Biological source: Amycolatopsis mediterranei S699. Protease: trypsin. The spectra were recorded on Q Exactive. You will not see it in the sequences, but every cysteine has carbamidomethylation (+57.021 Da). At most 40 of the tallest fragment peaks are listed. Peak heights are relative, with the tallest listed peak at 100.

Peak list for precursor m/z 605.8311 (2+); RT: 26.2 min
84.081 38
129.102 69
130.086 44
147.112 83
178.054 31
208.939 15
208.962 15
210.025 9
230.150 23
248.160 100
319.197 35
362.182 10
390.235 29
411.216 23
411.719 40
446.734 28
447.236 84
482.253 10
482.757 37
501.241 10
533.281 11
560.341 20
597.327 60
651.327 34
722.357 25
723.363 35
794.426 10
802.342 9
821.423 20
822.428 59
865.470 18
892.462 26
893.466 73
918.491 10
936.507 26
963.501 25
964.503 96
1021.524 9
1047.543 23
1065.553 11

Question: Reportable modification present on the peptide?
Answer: Nope.

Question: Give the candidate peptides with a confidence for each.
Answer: HRIEDAVAATK
Assignment confidence: almost certain, 99%

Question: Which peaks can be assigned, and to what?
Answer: y1 = 147.112 | y2 = 248.160 | y3 = 319.197 | y4 = 390.235 | y6 = 560.341 | b6 = 722.357 | b7 = 821.423 | b7^2+ = 411.216 | b8 = 892.462 | b8^2+ = 446.734 | b9 = 963.501 | b9^2+ = 482.253 | y1-H2O = 129.102 | y1-NH3 = 130.086 | y2-H2O = 230.150 | K-NH3 immonium = 84.081

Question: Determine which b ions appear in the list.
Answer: b6, b7, b8 and b9.